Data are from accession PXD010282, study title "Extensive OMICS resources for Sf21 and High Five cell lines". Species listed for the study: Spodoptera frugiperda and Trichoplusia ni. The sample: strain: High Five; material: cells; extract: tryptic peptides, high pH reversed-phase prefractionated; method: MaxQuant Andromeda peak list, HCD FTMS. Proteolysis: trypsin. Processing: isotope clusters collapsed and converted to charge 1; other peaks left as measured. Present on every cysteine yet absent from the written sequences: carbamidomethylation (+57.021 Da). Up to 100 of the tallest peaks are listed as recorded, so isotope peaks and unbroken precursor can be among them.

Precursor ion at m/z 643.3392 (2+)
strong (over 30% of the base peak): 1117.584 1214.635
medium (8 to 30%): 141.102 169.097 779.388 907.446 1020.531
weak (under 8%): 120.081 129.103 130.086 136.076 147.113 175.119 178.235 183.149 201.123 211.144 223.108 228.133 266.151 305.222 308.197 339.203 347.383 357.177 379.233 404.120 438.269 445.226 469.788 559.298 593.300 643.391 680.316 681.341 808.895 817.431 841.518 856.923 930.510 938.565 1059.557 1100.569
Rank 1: APPLQVSTWMR
Assignment confidence: 0.99
PTMs: none
Elemental formula: C58H92N16O15S
Monoisotopic mass: 1284.6649 Da
Mass error: -0.8 ppm
From protein: Ankyrin repeat and LEM domain-containing protein 2-like (LOC113499885, A0A7E5W6Y9)
Location: 840-850
Protein's organism: Trichoplusia ni
Precursor neutral mass: 1284.664 Da
Peak identities:
141.102 a2
169.097 b2
175.119 y1
183.149 int(PL-CO)
211.144 int(PL)
228.133 int(QV)
266.151 b3
308.197 int(PPL)
339.203 int(PLQ)
379.233 b4
438.269 int(PLQV)
445.226 y7-H2O^2
559.298 y9^2
680.316 y5
779.388 y6
907.446 y7
1020.531 y8
1117.584 y9
1214.635 y10